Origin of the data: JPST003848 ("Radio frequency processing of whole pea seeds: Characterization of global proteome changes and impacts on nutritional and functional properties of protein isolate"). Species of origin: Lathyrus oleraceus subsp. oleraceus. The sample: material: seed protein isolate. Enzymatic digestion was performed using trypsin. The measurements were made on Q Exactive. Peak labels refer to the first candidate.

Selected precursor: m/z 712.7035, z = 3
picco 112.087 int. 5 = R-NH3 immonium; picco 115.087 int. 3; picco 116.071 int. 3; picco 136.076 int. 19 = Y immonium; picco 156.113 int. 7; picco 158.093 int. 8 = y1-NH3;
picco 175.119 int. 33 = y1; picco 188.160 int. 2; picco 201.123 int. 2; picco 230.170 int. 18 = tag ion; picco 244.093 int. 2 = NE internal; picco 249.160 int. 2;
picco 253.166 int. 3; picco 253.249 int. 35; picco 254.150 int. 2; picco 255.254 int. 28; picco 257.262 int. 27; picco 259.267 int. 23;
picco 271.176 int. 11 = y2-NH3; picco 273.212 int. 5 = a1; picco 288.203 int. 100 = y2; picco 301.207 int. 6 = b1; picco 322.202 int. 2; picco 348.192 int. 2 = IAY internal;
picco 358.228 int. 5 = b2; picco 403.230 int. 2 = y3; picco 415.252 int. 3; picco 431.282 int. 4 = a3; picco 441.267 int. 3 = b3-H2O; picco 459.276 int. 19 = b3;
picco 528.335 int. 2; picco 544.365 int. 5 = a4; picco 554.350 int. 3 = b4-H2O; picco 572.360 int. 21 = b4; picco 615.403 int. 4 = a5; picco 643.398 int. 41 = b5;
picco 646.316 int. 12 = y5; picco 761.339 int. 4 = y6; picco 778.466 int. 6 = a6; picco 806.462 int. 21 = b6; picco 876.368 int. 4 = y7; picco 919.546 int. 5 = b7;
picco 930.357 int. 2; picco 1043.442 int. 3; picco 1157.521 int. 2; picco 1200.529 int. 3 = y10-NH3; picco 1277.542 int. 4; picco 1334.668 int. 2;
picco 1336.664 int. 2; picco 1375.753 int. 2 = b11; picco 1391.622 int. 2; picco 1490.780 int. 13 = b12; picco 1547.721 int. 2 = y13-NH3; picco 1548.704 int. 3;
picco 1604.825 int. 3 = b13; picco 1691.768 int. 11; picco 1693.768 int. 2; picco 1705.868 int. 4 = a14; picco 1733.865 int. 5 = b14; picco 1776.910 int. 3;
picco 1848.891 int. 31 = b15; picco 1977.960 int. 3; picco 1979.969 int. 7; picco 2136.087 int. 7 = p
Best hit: [TMT6plex]-AGTIAYLANRDDNEDLR (firm)
Formula: C87[13C]4H147N26[15N]O32; Intensity explained: 70%; Bonds covered: 14 of 16; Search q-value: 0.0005; Observed mass: 2135.089 Da